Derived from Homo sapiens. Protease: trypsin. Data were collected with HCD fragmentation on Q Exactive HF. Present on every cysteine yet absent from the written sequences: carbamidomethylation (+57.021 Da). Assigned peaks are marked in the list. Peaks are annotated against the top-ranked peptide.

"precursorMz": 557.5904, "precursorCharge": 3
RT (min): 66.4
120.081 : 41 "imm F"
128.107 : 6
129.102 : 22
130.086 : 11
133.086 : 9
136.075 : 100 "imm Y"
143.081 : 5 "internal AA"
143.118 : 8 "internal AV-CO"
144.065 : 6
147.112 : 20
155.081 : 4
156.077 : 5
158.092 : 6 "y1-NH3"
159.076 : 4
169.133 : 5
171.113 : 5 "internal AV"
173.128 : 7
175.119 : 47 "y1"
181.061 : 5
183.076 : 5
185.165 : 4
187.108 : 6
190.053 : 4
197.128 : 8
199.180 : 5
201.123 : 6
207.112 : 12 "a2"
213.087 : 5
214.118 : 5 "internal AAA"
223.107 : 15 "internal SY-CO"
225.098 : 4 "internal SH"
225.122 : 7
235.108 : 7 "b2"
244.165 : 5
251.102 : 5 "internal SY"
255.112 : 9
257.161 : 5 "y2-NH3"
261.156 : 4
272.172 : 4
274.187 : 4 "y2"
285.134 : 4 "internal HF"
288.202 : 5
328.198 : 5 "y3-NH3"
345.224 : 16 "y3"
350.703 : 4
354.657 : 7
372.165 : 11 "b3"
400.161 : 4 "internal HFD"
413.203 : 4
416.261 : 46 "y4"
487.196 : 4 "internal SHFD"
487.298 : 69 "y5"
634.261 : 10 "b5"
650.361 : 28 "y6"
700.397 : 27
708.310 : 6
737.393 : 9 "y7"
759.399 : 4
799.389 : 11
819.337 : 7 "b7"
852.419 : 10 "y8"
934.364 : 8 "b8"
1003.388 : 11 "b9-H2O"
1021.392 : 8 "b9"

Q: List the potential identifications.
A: FSHFDGQDSYAAAVR
Posterior probability: 0.99

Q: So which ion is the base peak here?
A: Identity of m/z 136.075: imm Y - the immonium ion of tyrosine.

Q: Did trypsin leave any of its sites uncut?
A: It has none.

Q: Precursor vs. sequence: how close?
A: Error in ppm: +0.5 (calculated m/z 557.5901).